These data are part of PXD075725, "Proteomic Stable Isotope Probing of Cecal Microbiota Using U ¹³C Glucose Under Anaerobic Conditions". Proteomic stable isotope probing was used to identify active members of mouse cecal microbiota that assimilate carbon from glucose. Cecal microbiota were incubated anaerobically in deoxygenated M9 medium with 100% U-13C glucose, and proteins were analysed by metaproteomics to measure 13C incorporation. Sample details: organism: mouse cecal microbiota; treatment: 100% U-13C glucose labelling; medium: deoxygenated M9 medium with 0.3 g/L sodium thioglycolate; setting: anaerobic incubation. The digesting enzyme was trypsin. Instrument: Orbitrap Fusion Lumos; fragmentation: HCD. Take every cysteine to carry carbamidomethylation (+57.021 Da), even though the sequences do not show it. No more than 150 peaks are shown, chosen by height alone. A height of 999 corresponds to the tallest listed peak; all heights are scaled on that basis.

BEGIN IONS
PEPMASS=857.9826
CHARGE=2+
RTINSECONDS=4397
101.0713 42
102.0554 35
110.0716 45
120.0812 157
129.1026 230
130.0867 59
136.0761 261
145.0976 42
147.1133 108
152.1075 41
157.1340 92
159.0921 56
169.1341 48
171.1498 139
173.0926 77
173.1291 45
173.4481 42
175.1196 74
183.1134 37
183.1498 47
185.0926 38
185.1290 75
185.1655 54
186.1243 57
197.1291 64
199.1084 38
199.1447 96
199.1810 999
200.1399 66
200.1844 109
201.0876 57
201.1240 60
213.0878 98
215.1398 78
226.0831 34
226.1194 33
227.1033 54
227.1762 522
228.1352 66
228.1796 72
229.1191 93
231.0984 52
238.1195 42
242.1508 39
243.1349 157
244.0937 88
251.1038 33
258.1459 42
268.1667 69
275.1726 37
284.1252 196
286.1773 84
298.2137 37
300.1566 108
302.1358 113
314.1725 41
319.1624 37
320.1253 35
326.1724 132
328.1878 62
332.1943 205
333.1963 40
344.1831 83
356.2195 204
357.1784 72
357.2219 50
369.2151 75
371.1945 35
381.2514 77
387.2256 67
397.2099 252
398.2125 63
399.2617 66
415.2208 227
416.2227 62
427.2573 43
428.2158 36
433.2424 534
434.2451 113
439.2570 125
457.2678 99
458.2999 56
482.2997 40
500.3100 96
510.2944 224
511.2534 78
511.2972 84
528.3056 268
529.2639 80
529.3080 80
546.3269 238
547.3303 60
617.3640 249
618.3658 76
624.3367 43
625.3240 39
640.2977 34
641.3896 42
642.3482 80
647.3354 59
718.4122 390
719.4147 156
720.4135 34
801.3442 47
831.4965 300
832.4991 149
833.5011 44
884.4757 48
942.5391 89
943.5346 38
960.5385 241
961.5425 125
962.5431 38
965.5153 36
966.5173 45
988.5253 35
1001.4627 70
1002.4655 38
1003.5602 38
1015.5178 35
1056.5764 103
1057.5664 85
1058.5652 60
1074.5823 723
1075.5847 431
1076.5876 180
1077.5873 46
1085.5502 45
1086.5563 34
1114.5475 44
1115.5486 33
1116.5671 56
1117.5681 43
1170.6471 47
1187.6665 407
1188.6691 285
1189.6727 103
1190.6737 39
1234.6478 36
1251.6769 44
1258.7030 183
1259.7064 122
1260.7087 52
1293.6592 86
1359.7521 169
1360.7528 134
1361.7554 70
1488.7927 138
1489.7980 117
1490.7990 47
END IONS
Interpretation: IIETAINELTAITGQK (0.50) / LIETAINEITAITGQK (0.50)
These differ only by I and L, which have the same mass.
Assignments (top candidate): 101.0713 (imm(Q)), 102.0554 (imm(E)), 129.1026 (y1-H2O), 130.0867 (y1-NH3), 145.0976 (internal TA-CO), 147.1133 (y1), 157.1340 (internal AI-CO), 173.0926 (internal TA), 185.1290 (internal AI), 197.1291 (internal LT-H2O), 199.1810 (a2), 200.1399 (internal IN-CO), 200.1844 (a2 iso1), 213.0878 (internal ET-H2O), 215.1398 (internal LT), 226.0831 (internal NE-H2O), 227.1762 (b2), 228.1352 (internal IN), 228.1796 (b2 iso1), 231.0984 (internal ET), 243.1349 (internal IE), 244.0937 (internal NE), 258.1459 (y2-NH3), 268.1667 (internal TAI-H2O), 275.1726 (y2), 284.1252 (internal ETA-H2O), 286.1773 (internal TAI), 302.1358 (internal ETA), 326.1724 (internal IET-H2O), 332.1943 (y3), 333.1963 (y3 iso1), 344.1831 (internal IET), 356.2195 (b3), 357.1784 (internal INE), 357.2219 (b3 iso1), 387.2256 (internal TAIT), 399.2617 (internal LTAI), 415.2208 (internal IETA), 416.2227 (internal IETA iso1), 428.2158 (internal AINE), 433.2424 (y4), 434.2451 (y4 iso1), 439.2570 (b4-H2O), 457.2678 (b4), 500.3100 (a5), 510.2944 (b5-H2O), 511.2972 (b5-H2O iso1), 528.3056 (b5), 529.3080 (b5 iso1), 546.3269 (y5), 547.3303 (y5 iso1), 617.3640 (y6), 618.3658 (y6 iso1), 641.3896 (b6), 718.4122 (y7), 719.4147 (y7 iso1), 720.4135 (y7 iso2), 831.4965 (y8), 832.4991 (y8 iso1), 833.5011 (y8 iso2), 884.4757 (b8), 960.5385 (y9), 961.5425 (y9 iso1), 962.5431 (y9 iso2), 1056.5764 (y10-H2O), 1074.5823 (y10), 1075.5847 (y10 iso1), 1076.5876 (y10 iso2), 1077.5873 (y10 iso3), 1170.6471 (y11-NH3), 1187.6665 (y11), 1188.6691 (y11 iso1), 1189.6727 (y11 iso2), 1190.6737 (y11 iso3), 1258.7030 (y12), 1259.7064 (y12 iso1), 1260.7087 (y12 iso2), 1359.7521 (y13), 1360.7528 (y13 iso1), 1361.7554 (y13 iso2), 1488.7927 (y14), 1489.7980 (y14 iso1), 1490.7990 (y14 iso2)